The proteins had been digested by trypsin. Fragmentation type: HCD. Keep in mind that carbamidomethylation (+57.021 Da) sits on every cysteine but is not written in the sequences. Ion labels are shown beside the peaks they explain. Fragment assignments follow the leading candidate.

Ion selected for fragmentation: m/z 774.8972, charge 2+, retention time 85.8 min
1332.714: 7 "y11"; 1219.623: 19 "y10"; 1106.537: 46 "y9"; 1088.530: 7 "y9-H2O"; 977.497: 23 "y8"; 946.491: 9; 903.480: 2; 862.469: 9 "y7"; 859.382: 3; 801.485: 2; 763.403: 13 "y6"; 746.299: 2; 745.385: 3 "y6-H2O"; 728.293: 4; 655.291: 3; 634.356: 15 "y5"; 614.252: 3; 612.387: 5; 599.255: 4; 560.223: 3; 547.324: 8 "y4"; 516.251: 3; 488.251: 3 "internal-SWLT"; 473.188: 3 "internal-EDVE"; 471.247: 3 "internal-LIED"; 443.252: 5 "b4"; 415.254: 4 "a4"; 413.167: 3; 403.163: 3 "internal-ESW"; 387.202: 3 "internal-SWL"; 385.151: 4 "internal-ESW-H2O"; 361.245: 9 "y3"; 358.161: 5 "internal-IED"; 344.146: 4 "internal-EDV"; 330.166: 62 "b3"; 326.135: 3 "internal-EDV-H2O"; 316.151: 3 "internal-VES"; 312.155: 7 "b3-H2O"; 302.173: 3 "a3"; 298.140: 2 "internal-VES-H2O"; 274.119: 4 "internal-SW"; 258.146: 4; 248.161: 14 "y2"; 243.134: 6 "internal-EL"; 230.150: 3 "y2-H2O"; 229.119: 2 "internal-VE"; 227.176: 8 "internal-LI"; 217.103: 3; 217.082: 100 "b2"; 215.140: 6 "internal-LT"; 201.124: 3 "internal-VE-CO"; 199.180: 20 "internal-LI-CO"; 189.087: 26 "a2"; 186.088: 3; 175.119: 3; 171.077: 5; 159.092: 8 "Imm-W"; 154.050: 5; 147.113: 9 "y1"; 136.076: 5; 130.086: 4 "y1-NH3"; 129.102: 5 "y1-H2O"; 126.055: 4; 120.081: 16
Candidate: SELIEDVESWLTK
P(correct): 0.99
Molecular formula: C69H109N15O25
Theoretical neutral mass: 1547.7719 Da
Precursor mass error: +5.1 ppm
Bonds covered: 11 of 12
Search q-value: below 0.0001
Measured neutral mass: 1547.780 Da
Stretches of unproven order: S1-E2